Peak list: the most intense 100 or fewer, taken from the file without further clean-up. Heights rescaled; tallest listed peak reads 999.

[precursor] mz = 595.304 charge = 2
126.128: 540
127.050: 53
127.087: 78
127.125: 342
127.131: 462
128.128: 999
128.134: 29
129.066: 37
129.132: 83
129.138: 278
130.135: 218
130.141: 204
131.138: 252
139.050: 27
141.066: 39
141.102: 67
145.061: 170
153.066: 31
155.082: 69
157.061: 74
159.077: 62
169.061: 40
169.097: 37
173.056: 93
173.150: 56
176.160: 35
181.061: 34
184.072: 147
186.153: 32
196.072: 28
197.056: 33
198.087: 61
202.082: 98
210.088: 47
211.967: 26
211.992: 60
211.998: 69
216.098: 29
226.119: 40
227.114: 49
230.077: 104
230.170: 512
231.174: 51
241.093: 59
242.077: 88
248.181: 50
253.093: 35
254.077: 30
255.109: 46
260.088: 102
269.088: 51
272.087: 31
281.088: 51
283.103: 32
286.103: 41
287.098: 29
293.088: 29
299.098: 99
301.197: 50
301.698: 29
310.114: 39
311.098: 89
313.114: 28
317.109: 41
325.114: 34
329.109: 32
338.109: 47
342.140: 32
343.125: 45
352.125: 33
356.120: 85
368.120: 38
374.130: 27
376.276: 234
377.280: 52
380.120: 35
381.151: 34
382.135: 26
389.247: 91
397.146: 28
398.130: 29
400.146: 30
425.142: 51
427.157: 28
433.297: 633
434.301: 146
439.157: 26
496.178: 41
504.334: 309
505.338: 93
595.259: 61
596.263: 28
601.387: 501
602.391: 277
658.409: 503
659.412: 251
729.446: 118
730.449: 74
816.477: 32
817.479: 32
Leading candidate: SGDGGSAGPAGK(tmt) (confident, 99%)
Calculated mass: 1188.5938 Da; Share of listed intensity explained: 80%; Backbone bonds with an ion: 10 of 11; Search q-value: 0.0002; Protein's organism: Mus musculus; Order taken from the database: S1-G2
Fragment ions: 376.276 y1; 433.297 y2; 504.334 y3; 601.387 y4; 658.409 y5; 729.446 y6; 816.477 y7; 145.061 b2; 260.088 b3; 317.109 b4; 374.130 b5; 242.077 b3-H2O; 299.098 b4-H2O; 356.120 b5-H2O; 127.087 int. GP-CO; 129.066 int. AG; 141.066 int. SA-H2O; 141.102 int. PA-CO; 155.082 int. GP; 159.077 int. SA; 169.097 int. PA; 173.056 int. GD; 184.072 int. GGS-H2O; 198.087 int. GSA-H2O; 202.082 int. GGS; 216.098 int. GSA; 226.119 int. AGP; 230.077 int. GDG; 287.098 int. GDGG; 230.170 cleaved tag; 126.128 reporter; 127.125 reporter; 127.131 reporter; 128.128 reporter; 128.134 reporter; 129.132 reporter; 129.138 reporter; 130.135 reporter; 130.141 reporter; 131.138 reporter; 231.174 cleaved tag 13C; 377.280 y1 13C; 434.301 y2 13C; 505.338 y3 13C; 602.391 y4 13C; 659.412 y5 13C; 730.449 y6 13C; 817.479 y7 13C

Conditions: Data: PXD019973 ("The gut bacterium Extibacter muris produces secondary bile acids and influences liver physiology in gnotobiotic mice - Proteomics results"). Organism of origin: Mus musculus. Sample details: material: liver. The sample was digested using trypsin. Run on Q Exactive HF.